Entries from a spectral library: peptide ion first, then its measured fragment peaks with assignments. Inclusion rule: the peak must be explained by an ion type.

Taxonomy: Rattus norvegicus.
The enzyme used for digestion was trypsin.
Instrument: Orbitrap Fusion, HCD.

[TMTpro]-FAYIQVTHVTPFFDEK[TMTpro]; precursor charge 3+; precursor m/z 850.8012
451.3195	100 y1+
686.3828	40 b3+
305.2142	39 intact tag
120.0810	35 imm F
136.0756	21 imm Y
523.3195	18 b2+
799.4652	17 b4+
580.3624	14 y2+
927.5231	14 b5+
452.2823	12 b1+
1026.5908	8 b6+
1086.5765	8 y6+
201.1232	8 internal VT
338.1814	8 internal VTH
242.1497	8 internal IQ
Conf.: very strong, 99%

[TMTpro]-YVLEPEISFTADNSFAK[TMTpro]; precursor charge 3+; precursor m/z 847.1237
809.4727	100 b4+
451.3197	56 y1+
522.3571	46 y2+
567.3460	37 b2+
227.1027	36 internal EP
680.4301	35 b3+
468.2776	29 b1+
1035.5682	23 b6+
120.0810	22 imm F
669.4256	18 y3+
199.1077	14 internal EP-CO
305.2142	12 intact tag
756.4577	10 y4+
207.1128	9 internal SF-CO
440.2826	9 a1+
781.4781	8 a4+
340.1866	7 internal LEP
318.1447	7 internal SFT-H2O
870.5002	5 y5+
427.2185	4 internal PEIS
336.1552	4 internal SFT
539.3514	4 a2+
1148.6522	4 b7+
985.5270	4 y6+
235.1078	4 internal SF
173.0922	4 internal TA
136.0757	4 imm Y
145.0971	4 internal TA-CO
201.1234	3 internal IS
Conf.: very strong, 99%